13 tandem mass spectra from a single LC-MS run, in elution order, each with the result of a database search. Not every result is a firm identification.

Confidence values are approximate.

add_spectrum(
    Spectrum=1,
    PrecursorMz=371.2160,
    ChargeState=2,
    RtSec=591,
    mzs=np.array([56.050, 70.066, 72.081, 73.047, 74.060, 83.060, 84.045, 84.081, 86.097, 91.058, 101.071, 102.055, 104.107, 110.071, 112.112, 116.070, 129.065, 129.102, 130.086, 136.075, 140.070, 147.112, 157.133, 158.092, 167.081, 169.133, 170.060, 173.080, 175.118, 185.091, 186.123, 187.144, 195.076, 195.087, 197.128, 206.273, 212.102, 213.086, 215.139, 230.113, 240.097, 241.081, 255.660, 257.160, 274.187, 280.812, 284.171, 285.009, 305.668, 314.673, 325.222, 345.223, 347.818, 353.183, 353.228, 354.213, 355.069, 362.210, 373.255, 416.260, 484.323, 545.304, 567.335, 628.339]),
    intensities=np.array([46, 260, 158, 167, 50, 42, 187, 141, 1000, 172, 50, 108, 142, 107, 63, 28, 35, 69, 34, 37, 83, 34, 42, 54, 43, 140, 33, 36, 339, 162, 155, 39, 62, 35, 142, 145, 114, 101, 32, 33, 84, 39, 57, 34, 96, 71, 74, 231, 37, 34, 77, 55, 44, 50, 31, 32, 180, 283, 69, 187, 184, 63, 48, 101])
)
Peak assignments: no assignments
Peptide candidates: unassigned

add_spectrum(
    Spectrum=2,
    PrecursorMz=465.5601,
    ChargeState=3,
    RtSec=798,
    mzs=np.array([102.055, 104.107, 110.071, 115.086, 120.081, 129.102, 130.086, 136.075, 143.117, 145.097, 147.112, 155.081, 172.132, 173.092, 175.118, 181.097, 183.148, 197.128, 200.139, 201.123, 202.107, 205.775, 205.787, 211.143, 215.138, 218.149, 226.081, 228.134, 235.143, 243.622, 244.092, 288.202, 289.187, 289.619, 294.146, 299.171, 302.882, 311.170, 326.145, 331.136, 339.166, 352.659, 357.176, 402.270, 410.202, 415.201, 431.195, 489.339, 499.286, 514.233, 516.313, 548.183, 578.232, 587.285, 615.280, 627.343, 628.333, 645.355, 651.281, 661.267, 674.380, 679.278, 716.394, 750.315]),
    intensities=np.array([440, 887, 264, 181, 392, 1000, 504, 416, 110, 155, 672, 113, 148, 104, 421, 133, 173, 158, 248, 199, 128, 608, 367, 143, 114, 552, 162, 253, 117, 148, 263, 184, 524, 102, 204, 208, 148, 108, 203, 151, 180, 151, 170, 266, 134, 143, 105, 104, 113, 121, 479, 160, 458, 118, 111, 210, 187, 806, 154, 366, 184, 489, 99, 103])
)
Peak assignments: 147.112 [y1], 218.149 [y2], 289.187 [y3], 145.097 [y3²⁺], 402.270 [y4], 516.313 [y5], 645.355 [y6], 716.394 [y7], 211.143 [b2], 431.195 [b4], 578.232 [b5], 679.278 [b6], 750.315 [b7], 129.102 [y1-H2O], 130.086 [y1-NH3], 200.139 [y2-H2O], 201.123 [y2-NH3], 499.286 [y5-NH3], 627.343 [y6-H2O], 628.333 [y6-NH3], 514.233 [b5-CH4SO], 615.280 [b6-CH4SO], 661.267 [b6-H2O], 183.148 [a2], 651.281 [a6], 299.171 [int NLA], 339.166 [int ENL-H2O], 357.176 [int ENL], 102.055 [Imm-E]
Peptide candidates: {"LPM[Dioxidation]GM[Oxidation]TAENLAAK": "85%"}
PTMs: dioxidation on M3 and oxidation on M5
Intensity explained: 55%
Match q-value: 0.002
Source protein: 3-ketoacyl-CoA thiolase, mitochondrial (Acaa2, Q8BWT1)
Order not fixed by the main ion series: L1-P2, M3-G4

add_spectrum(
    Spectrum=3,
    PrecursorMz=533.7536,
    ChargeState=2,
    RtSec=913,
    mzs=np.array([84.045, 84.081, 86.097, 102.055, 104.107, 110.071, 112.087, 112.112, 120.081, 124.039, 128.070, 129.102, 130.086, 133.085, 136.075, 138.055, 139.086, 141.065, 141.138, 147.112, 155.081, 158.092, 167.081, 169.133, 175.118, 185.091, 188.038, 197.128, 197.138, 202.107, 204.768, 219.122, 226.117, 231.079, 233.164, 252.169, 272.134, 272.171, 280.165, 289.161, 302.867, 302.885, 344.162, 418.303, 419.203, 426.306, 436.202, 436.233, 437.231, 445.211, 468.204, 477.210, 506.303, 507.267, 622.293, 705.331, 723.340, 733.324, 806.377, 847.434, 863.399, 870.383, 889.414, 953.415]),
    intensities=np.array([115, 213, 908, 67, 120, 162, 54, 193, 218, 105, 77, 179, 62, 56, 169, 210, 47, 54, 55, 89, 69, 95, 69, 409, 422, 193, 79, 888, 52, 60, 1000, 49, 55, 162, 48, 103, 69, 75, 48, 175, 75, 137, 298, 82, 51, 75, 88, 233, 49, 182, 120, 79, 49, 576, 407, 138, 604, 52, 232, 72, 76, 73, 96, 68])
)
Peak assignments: no assignments
Peptide candidates: unidentified

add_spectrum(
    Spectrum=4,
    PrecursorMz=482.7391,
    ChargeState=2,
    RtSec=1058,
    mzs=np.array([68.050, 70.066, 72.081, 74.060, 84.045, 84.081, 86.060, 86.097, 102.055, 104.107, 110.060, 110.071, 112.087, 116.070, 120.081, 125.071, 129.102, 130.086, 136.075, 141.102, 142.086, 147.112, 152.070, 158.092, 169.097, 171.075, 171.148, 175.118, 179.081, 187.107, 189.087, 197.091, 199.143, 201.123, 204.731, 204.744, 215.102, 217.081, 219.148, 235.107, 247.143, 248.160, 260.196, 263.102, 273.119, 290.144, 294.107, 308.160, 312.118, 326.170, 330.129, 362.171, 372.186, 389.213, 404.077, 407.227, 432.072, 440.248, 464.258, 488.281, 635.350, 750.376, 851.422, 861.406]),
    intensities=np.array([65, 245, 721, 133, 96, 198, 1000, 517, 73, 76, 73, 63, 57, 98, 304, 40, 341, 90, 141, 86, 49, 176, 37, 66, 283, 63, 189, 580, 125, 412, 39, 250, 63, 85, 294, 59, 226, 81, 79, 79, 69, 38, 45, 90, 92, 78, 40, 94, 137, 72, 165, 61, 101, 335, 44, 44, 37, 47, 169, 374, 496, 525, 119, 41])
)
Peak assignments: 175.118 [y1], 290.144 [y2], 389.213 [y3], 488.281 [y4], 635.350 [y5], 750.376 [y6], 851.422 [y7], 215.102 [b2], 330.129 [b3], 158.092 [y1-NH3], 273.119 [y2-NH3], 372.186 [y3-NH3], 197.091 [b2-H2O], 312.118 [b3-H2O], 86.060 [a1], 187.107 [a2], 171.148 [int VV-CO], 189.087 [int TD-CO], 199.143 [int VV], 217.081 [int TD], 219.148 [int FV-CO], 235.107 [int DF-CO], 247.143 [int FV], 263.102 [int DF], 362.171 [int DFV], 72.081 [Imm-V], 74.060 [Imm-T], 112.087 [Imm-R-NH3], 120.081 [Imm-F]
Peptide candidates: {"[Acetyl]-ATDFVVDR": "90%"}
PTMs: acetylation on the N-terminus
Intensity explained: 63%
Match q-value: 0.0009
Source protein: Isocitrate dehydrogenase [NADP], mitochondrial (Idh2, P54071)
Order not fixed by the main ion series: none

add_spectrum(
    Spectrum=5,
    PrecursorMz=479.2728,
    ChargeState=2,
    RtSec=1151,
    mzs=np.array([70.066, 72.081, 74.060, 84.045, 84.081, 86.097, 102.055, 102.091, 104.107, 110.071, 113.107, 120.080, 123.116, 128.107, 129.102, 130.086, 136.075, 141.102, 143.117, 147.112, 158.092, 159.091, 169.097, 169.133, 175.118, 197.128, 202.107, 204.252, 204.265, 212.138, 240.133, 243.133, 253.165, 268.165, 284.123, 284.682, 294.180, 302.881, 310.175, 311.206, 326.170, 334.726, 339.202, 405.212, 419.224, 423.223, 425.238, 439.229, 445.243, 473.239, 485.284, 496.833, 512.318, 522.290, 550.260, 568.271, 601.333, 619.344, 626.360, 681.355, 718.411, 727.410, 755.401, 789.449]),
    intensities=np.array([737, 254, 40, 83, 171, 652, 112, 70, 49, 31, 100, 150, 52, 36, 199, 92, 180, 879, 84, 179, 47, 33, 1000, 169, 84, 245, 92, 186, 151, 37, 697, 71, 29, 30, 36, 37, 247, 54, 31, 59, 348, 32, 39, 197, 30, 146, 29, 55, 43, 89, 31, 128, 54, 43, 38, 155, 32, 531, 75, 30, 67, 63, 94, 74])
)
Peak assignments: 147.112 [y1], 294.180 [y2], 423.223 [y3], 522.290 [y4], 619.344 [y5], 310.175 [y5²⁺], 718.411 [y6], 789.449 [y7], 169.097 [b2], 240.133 [b3], 339.202 [b4], 129.102 [y1-H2O], 130.086 [y1-NH3], 405.212 [y3-H2O], 601.333 [y5-H2O], 141.102 [a2], 212.138 [a3], 311.206 [a4], 169.133 [int VP-CO], 197.128 [int VP], 268.165 [int AVP], 326.170 [int PVE], 425.238 [int VPVE], 473.239 [int PVEF], 70.066 [Imm-P], 72.081 [Imm-V], 84.045 [Imm-E-H2O], 84.081 [Imm-K-NH3], 102.055 [Imm-E], 120.080 [Imm-F]
Peptide candidates: {"[Delta:H(2)C(2)]-AAAVPVEFK": "85%"}
PTMs: an acetaldehyde adduct on the N-terminus
Intensity explained: 70%
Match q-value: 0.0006
Source protein: Isocitrate dehydrogenase [NAD] subunit, mitochondrial (Idh3b, Q91VA7)
Order not fixed by the main ion series: A1-A2

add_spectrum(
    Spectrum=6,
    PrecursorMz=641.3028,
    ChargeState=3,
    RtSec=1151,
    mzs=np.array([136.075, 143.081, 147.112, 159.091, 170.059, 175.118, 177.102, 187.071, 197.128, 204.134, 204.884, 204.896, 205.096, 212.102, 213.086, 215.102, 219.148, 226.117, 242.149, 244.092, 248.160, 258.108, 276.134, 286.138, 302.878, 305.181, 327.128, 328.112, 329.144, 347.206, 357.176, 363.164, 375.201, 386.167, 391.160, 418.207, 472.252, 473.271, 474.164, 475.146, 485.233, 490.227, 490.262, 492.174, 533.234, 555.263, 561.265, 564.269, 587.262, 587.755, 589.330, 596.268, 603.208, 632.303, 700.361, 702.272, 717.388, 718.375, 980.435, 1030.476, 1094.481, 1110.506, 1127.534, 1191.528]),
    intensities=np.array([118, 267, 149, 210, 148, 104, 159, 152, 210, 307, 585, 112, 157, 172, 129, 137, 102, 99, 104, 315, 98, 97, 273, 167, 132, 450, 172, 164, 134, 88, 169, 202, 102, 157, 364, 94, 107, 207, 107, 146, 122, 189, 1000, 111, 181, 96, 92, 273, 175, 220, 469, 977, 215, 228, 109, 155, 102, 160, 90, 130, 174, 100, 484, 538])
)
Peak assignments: 147.112 [y1], 204.134 [y2], 305.181 [y3], 490.262 [y5], 589.330 [y6], 717.388 [y7], 490.227 [y9²⁺], 1094.481 [y10], 1191.528 [y11], 596.268 [y11²⁺], 143.081 [b2], 242.149 [b3], 357.176 [b4], 485.233 [b6], 632.303 [b7], 472.252 [y5-H2O], 700.361 [y7-NH3], 1030.476 [y10-CH4SO], 1127.534 [y11-CH4SO], 564.269 [y11-CH4SO²⁺], 587.262 [y11-H2O²⁺], 587.755 [y11-NH3²⁺], 177.102 [int GF-CO], 187.071 [int DA], 197.128 [int VP], 205.096 [int GF], 213.086 [int PN[Deamidated]], 215.102 [int VD], 244.092 [int DAG], 276.134 [int AGF], 286.138 [int AVD], 328.112 [int PN[Deamidated]D], 375.201 [int AGFV], 391.160 [int DAGF], 475.146 [int PN[Deamidated]DM[Oxidation]], 603.208 [int PN[Deamidated]DM[Oxidation]Q], 702.272 [int PN[Deamidated]DM[Oxidation]QV]
Peptide candidates: {"AAVDAGFVPN[Deamidated]DM[Oxidation]QVGQTGK": "55%", "AAVDAGFVPNDM[Oxidation]Q[Deamidated]VGQTGK": "40%"}
The fragments leave the site open.
Source protein: Electron transfer flavoprotein subunit alpha, mitochondrial (Etfa, Q99LC5)

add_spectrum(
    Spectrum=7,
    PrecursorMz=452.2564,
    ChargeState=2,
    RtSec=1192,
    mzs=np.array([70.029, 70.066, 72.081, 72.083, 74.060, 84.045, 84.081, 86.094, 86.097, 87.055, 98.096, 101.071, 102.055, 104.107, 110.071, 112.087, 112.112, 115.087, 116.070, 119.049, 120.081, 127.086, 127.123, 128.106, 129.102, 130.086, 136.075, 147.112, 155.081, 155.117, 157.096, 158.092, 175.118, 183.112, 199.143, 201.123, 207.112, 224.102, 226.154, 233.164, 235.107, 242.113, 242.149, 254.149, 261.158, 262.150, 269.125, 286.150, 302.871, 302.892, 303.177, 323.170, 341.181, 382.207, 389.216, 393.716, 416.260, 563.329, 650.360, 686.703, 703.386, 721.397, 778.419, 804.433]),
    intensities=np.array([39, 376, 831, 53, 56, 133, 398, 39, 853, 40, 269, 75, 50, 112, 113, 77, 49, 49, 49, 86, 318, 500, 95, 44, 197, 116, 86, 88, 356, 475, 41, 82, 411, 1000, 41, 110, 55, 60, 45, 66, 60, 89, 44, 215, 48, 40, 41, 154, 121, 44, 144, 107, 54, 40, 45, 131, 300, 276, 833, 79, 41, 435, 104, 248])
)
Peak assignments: 175.118 [y1], 303.177 [y2], 416.260 [y3], 563.329 [y4], 650.360 [y5], 721.397 [y6], 778.419 [y7], 183.112 [b2], 254.149 [b3], 341.181 [b4], 158.092 [y1-NH3], 286.150 [y2-NH3], 703.386 [y6-H2O], 323.170 [b4-H2O], 98.096 [a1], 155.117 [a2], 226.154 [a3], 207.112 [int SF-CO], 233.164 [int FL-CO], 235.107 [int SF], 242.149 [int LQ], 261.158 [int FL], 389.216 [int FLQ], 72.081 [Imm-V], 84.045 [Imm-Q-NH3], 86.097 [Imm-L/I], 101.071 [Imm-Q], 112.087 [Imm-R-NH3], 120.081 [Imm-F]
Peptide candidates: {"[Delta:H(2)C(2)]-VGASFLQR": "75%"}

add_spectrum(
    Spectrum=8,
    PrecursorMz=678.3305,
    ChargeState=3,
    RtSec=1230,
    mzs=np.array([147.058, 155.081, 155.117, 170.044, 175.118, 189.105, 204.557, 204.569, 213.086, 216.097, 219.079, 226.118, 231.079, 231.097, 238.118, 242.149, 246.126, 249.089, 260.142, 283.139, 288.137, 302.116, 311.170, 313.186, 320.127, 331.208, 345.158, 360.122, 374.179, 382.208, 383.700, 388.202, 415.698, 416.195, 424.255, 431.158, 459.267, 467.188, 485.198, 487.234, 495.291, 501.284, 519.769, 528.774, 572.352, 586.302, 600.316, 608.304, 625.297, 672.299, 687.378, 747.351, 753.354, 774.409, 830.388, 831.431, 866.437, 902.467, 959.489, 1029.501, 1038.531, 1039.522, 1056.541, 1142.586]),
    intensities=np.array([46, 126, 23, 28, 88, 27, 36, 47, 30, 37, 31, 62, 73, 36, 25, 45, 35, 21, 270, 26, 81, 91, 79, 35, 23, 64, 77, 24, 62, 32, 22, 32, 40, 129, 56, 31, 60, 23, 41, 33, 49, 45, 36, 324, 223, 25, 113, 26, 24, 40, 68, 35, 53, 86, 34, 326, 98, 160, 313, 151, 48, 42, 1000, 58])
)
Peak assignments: 175.118 [y1], 331.208 [y3], 459.267 [y4], 572.352 [y5], 687.378 [y6], 774.409 [y7], 831.431 [y8], 902.467 [y9], 959.489 [y10], 1056.541 [y11], 528.774 [y11²⁺], 288.137 [b2], 345.158 [b3], 416.195 [b4], 600.316 [b6], 747.351 [b7], 1038.531 [y11-H2O], 1039.522 [y11-NH3], 519.769 [y11-H2O²⁺], 830.388 [b8-H2O], 147.058 [a1], 260.142 [a2], 388.202 [a4], 155.081 [int PG], 213.086 [int TE-H2O], 216.097 [int AGS], 219.079 [int AM[Oxidation]], 226.118 [int PGA], 231.079 [int M[Oxidation]T-H2O], 231.097 [int TE], 242.149 [int LQ], 249.089 [int M[Oxidation]T], 283.139 [int PGAG], 302.116 [int AM[Oxidation]T-H2O], 313.186 [int GAIA], 320.127 [int AM[Oxidation]T], 485.198 [int PGAGSD]
Peptide candidates: {"C[Propionamide]IGAIAM[Oxidation]TEPGAGSDLQGVR": "75%"}

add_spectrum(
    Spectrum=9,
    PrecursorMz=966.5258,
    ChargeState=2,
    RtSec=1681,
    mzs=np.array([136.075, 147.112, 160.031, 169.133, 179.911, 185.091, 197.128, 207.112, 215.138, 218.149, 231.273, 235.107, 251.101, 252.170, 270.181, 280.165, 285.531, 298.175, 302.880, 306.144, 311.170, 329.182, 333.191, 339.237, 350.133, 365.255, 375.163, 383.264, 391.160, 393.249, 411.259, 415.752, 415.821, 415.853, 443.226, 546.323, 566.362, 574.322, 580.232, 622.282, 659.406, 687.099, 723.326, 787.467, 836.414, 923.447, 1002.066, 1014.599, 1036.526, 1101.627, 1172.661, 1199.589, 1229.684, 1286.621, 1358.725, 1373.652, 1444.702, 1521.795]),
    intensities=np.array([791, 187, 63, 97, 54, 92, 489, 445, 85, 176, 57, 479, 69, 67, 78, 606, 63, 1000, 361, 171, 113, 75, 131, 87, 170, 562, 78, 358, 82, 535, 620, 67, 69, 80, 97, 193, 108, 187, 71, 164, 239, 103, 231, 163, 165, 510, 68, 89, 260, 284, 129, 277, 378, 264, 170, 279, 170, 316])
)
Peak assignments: 147.112 [y1], 218.149 [y2], 546.323 [y5], 659.406 [y6], 787.467 [y7], 1014.599 [y9], 1101.627 [y10], 1172.661 [y11], 1229.684 [y12], 1358.725 [y13], 1521.795 [y14], 197.128 [b2], 298.175 [b3], 411.259 [b4], 574.322 [b5], 280.165 [b3-H2O], 393.249 [b4-H2O], 169.133 [a2], 270.181 [a3], 383.264 [a4], 215.138 [int TI], 311.170 [int LNT-H2O], 329.182 [int LNT], 350.133 [int YEG], 443.226 [int SNIQ], 136.075 [Imm-Y]
Peptide candidates: {"[Delta:H(2)C(2)]-IGTIYEGASNIQLNTIAK": "90%"}
PTMs: an acetaldehyde adduct on the N-terminus
Intensity explained: 57%
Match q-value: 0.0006
Source protein: Short/branched chain specific acyl-CoA dehydrogenase, mitochondrial (Acadsb, Q9DBL1)
Order not fixed by the main ion series: I1-G2, N10-I11, N14-I16

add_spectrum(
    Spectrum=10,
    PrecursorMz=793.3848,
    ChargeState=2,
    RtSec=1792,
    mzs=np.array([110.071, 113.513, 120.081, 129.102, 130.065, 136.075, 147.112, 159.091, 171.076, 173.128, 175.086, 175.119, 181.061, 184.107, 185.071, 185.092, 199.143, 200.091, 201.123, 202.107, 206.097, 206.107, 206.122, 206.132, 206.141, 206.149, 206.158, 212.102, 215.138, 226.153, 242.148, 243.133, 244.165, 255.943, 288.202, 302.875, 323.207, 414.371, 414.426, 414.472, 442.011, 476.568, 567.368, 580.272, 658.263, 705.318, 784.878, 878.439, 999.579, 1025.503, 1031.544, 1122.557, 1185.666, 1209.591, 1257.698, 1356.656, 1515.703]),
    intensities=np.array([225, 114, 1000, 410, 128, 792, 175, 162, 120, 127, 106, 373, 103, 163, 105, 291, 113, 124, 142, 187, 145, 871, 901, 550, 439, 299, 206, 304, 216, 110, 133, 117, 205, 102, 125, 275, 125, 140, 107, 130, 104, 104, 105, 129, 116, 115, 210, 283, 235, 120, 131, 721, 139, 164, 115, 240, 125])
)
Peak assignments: 175.119 [y1], 288.202 [y2], 580.272 [y4], 878.439 [y7], 1025.503 [y8], 1122.557 [y9], 1209.591 [y10], 1356.656 [y11], 212.102 [b2-H2O], 784.878 [prec-NH3²⁺], 120.081 [Imm-F]
Peptide candidates: {"QTFSPFGQIM[Dioxidation]EIR": "90%"}
PTMs: dioxidation on M10
Intensity explained: 27%
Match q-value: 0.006
Order not fixed by the main ion series: Q1-T2, G7-I9, M10-E11

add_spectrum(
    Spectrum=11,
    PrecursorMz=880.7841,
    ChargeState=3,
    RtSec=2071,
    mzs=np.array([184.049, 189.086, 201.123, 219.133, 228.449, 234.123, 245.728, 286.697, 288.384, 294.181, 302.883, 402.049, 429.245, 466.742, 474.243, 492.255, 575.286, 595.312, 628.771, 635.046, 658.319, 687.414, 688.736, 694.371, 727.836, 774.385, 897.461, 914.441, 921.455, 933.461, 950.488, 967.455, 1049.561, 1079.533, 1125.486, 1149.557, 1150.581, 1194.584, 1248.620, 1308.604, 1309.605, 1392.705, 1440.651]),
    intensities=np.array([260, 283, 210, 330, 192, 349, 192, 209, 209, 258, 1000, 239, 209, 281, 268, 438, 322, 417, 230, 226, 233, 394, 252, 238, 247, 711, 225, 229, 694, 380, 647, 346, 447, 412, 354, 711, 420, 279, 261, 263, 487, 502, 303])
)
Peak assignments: 294.181 [y2], 595.312 [y5], 694.371 [y6], 950.488 [y8], 1049.561 [y9], 1392.705 [y14], 492.255 [b5], 774.385 [b8], 921.455 [b9], 1149.557 [b11], 575.286 [b11²⁺], 1248.620 [b12], 933.461 [y8-NH3], 466.742 [y8-H2O²⁺], 474.243 [b5-H2O], 201.123 [int TV], 658.319 [int PANFLD]
Peptide candidates: {"[Delta:H(2)C(2)]-LHGGTPANFLDVGGGATVQQVTEAFK": "35%"}

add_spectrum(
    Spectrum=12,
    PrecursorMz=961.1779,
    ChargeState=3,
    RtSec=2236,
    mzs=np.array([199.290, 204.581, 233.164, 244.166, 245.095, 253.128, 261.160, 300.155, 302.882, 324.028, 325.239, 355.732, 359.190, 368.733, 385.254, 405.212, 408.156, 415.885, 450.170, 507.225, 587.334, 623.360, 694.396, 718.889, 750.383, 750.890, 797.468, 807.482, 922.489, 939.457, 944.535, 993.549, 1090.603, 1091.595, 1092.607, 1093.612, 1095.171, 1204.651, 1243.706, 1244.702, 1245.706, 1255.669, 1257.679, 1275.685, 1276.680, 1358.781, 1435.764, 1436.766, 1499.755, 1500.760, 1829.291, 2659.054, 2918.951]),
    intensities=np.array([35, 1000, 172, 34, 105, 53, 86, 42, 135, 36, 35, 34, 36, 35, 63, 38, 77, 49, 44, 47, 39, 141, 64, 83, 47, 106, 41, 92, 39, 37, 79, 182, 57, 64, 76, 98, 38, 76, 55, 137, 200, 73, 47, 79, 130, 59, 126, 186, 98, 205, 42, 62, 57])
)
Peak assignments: 623.360 [y5], 694.396 [y6], 807.482 [y7], 993.549 [y9], 1092.607 [y10], 1255.669 [y11], 1499.755 [y13], 750.383 [y13²⁺], 261.160 [b2], 922.489 [b9], 1435.764 [y13-CH4SO], 233.164 [a2], 300.155 [int GEI], 359.190 [int SGLT], 405.212 [int IGAY], 408.156 [int PM[Oxidation]Y], 507.225 [int VPM[Oxidation]Y], 750.890 [y13²⁺ isotope], 1093.612 [y10 isotope], 1436.766 [y13-CH4SO isotope], 1500.760 [y13 isotope]
Peptide candidates: {"FLIGAYSGLTSGLVPM[Oxidation]YVGEIAPTHLR as its M+3 isotope": "85%"}
PTMs: oxidation on M16
Intensity explained: 40%
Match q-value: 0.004
Source protein: Solute carrier family 2, facilitated glucose transporter member 4 (Slc2a4, P14142)
Order not fixed by the main ion series: F1-L2, I3-L9, T10-V14, P15-M16, G19-E20, P23-R27

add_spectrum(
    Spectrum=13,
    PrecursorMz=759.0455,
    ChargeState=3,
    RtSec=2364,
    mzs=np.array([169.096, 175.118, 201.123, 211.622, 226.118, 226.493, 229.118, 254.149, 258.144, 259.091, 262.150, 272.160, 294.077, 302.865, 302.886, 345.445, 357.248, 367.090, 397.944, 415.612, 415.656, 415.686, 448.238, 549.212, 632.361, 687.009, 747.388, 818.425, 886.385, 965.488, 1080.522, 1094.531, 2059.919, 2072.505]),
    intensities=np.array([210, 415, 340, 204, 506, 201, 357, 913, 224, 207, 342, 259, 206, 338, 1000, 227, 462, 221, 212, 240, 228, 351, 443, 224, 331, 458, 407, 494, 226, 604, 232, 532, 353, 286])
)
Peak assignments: 448.238 [y4], 632.361 [y6], 747.388 [y7], 818.425 [y8], 965.488 [y9], 1094.531 [y10], 272.160 [b3], 1080.522 [b10], 258.144 [y2-H2O], 254.149 [b3-H2O], 226.118 [int PAG], 549.212 [int PAGYC[Carbamidomethyl]]
Peptide candidates: {"LTGIPAGYC[Carbamidomethyl]FVEFADLATAEK as its M+2 isotope": "90%"}
PTMs: carbamidomethylation on C9
Intensity explained: 42%
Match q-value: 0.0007
Source protein: tRNA selenocysteine 1-associated protein 1 (Trnau1ap, Q80VC6)
Order not fixed by the main ion series: L1-G3, I4-F10, L16-A17, T18-K21

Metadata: Sample source (organism): Mus musculus. Heart lysates in RIPA buffer immunoprecipitated with anti-DBT, anti-MCCA or IgG on protein G beads; tryptic peptides analysed label-free by nanoLC C18 on Q Exactive HF, positive ESI, data-dependent acquisition. Recorded for this sample: treatment: anti-MCCA antibody pull-down. Proteins were subjected to digestion with trypsin. The fragments were produced by HCD.